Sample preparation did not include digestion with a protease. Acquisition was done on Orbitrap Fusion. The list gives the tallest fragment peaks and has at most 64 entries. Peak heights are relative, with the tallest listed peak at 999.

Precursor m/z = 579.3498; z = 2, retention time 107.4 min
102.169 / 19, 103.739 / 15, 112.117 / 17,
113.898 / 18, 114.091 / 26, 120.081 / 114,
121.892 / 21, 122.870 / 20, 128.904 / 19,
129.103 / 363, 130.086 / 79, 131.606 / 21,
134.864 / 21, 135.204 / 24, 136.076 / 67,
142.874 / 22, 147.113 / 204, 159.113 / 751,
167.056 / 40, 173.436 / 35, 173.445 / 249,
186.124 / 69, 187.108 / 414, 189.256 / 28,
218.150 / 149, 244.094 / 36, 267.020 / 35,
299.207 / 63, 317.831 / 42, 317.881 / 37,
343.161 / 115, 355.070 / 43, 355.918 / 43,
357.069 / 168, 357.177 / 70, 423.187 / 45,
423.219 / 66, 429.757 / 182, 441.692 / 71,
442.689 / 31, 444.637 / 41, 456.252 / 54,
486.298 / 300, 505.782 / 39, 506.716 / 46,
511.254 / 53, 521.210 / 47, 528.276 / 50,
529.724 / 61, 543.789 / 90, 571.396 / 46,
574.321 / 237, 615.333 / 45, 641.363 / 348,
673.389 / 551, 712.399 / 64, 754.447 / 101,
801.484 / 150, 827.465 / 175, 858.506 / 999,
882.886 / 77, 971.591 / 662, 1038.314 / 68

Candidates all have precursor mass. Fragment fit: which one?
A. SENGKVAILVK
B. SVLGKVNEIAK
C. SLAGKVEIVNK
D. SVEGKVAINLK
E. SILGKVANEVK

B - SVLGKVNEIAK.

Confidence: secure, 99%
Interpreted peaks: y8 = 858.506, a2 = 159.113, y9 = 971.591, y6 = 673.389, b2 = 187.108, y1-H2O = 129.103, y9^2 = 486.298, y5 = 574.321, y1 = 147.113, y8^2 = 429.757, b8 = 827.465, y7 = 801.484, y2 = 218.150, int(VNE) = 343.161, y1-NH3 = 130.086, int(NEI) = 357.177, int(GK) = 186.124, int(LGK) = 299.207, int(NE) = 244.094